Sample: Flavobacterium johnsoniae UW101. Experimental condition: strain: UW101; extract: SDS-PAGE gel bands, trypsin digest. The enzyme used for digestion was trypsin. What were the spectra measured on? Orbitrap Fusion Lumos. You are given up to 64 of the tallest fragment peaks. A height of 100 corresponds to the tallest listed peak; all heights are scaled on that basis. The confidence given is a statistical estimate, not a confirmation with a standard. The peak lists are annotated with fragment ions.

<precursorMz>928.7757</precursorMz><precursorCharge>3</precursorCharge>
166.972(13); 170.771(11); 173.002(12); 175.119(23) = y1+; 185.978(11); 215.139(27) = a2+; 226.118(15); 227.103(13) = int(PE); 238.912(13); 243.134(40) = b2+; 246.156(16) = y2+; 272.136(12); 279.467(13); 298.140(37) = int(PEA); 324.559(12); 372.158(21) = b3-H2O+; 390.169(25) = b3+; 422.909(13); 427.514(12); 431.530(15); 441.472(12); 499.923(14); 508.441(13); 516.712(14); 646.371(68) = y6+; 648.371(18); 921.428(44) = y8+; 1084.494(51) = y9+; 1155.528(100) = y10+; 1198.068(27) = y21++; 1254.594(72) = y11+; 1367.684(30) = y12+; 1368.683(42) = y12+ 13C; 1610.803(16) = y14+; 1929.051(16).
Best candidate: IEM(ox)PEALENMDKIVAYC(cam)DGLMVAR
Conf.: very likely, 90%
Alternatives: none found
Modifications: oxidation on M3 and carbamidomethylation on C17
Monoisotopic mass: 2783.3002 Da
Precursor error: +1.8 ppm
Matched intensity: 73%
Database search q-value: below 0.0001
Source protein: Pyruvate kinase (Fjoh_1141, A5FKV1)
Protein positions: 223-246
Stretches of unproven order: I1-E2, P4-M10, D11-K12, C17-D18, G19-V22